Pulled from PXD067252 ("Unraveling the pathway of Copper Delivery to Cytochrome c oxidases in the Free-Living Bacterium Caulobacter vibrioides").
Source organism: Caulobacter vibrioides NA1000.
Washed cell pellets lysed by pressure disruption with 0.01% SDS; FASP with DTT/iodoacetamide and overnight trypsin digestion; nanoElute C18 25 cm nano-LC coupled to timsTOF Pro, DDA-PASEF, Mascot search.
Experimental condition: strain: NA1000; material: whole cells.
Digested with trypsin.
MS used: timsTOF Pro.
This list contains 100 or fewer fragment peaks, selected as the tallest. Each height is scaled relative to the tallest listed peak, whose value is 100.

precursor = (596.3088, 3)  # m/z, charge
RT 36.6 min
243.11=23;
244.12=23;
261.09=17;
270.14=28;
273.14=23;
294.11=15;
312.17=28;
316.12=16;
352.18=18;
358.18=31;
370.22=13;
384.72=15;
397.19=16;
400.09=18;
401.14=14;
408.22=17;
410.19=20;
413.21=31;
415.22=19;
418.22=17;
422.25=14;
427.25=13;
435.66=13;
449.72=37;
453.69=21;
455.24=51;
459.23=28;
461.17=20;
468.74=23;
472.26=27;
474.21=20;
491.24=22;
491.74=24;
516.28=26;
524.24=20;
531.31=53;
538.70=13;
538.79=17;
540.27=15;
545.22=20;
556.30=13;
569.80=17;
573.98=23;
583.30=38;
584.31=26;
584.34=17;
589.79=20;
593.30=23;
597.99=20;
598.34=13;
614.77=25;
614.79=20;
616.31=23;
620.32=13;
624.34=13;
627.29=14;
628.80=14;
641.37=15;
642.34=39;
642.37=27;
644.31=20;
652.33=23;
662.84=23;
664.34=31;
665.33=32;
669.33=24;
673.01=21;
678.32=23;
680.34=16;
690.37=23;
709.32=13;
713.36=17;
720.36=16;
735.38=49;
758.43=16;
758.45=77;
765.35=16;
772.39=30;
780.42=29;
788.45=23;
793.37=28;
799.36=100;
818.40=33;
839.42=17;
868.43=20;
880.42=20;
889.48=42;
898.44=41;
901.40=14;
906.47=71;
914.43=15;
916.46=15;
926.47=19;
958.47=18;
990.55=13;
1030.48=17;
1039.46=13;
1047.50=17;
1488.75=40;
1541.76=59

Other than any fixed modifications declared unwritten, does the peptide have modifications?
None to report.

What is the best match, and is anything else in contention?
RSGPGQSEVMNIIGDVK (prob. 99%)

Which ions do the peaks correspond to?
[(799.36, "b8"), (758.45, "y7"), (1541.76, "b15"), (531.31, "y5"), (455.24, "b5"), (735.38, "y14-NH3^2"), (889.48, "y8"), (898.44, "b9"), (583.30, "b6"), (449.72, "b9^2"), (772.39, "y15^2"), (472.26, "int(MNII)"), (880.42, "b9-H2O"), (628.80, "b12^2")]